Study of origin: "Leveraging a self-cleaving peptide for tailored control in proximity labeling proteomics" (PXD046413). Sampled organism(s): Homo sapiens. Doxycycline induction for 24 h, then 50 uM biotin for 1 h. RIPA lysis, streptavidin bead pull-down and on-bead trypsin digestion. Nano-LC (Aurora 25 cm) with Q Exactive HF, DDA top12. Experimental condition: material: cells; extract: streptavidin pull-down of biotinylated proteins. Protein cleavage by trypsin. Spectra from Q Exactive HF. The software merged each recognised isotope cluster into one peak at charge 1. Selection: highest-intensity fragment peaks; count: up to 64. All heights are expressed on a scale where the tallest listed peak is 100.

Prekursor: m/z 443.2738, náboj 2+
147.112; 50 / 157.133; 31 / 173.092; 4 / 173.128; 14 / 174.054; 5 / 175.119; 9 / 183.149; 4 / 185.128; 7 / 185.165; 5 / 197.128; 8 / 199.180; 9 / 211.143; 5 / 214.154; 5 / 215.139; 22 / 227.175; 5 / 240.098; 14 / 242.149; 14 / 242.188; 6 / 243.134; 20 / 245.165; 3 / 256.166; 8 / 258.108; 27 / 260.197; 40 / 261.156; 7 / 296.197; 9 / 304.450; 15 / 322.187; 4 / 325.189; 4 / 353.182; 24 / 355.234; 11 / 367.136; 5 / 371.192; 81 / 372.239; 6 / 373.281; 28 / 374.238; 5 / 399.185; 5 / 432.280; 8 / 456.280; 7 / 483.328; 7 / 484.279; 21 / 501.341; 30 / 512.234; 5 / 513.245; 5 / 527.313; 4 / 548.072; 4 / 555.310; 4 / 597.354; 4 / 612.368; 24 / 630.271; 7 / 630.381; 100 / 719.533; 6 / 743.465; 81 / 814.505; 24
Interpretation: AALEQLLK
Reliability: 0.99
Modified residues: none | Molecular formula: C40H72N10O12 | Share of listed intensity explained: 81% | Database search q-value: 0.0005 | Protein match: Symplekin (SYMPK, Q92797) | Position in protein: 234-241 | Neutral mass: 884.533 Da | Stretches of unproven order: none
Matched peaks: 147.112 y1, 260.197 y2, 373.281 y3, 501.341 y4, 630.381 y5, 743.465 y6, 372.239 y6++, 814.505 y7, 256.166 b3, 242.188 y2-H2O, 483.328 y4-H2O, 612.368 y5-H2O, 157.133 int(AL-CO), 185.128 int(AL), 199.180 int(LL-CO), 214.154 int(QL-CO), 215.139 int(LE-CO), 227.175 int(LL), 240.098 int(EQ-H2O), 242.149 int(QL), 243.134 int(LE), 258.108 int(EQ), 353.182 int(LEQ-H2O), 355.234 int(QLL), 371.192 int(LEQ), 484.279 int(LEQL)